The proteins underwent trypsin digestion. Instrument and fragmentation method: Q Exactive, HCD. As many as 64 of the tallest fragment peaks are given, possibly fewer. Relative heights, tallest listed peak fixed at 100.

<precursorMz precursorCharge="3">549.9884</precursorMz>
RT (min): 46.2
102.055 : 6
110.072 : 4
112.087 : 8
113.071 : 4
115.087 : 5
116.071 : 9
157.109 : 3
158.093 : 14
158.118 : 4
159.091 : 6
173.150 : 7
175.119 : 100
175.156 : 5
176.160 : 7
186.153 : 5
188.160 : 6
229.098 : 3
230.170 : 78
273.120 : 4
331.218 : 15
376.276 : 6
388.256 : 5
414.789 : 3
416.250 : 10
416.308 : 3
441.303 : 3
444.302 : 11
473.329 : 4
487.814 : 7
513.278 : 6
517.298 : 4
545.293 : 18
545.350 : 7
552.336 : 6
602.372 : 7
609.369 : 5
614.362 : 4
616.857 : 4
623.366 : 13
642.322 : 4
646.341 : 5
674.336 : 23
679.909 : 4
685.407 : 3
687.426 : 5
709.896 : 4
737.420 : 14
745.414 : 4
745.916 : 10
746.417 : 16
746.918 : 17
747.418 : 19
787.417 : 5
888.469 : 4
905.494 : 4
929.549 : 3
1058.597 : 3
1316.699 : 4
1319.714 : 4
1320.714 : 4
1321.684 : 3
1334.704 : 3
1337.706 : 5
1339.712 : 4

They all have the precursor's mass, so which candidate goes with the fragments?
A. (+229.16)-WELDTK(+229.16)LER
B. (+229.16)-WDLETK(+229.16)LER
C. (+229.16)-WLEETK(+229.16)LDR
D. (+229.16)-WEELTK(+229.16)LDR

(D)
Matching b and y ions: 6 for A, 4 for B, 8 for C and 12 for D.

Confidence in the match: firm, 99%
Fragment assignments: 175.119 y1, 487.814 y6++, 552.336 y7++, 616.857 y8++, 416.250 b1, 545.293 b2, 674.336 b3, 787.417 b4, 888.469 b5, 623.366 b6++, 679.909 b7++, 737.420 b8++, 157.109 y1-H2O, 158.093 y1-NH3, 273.120 y2-NH3, 614.362 b6-H2O++, 388.256 a1, 517.298 a2, 646.341 a3, 687.426 internal-TK(+229.16)LD, 102.055 imm(E), 112.087 imm(R-NH3), 159.091 imm(W), 230.170 intact tag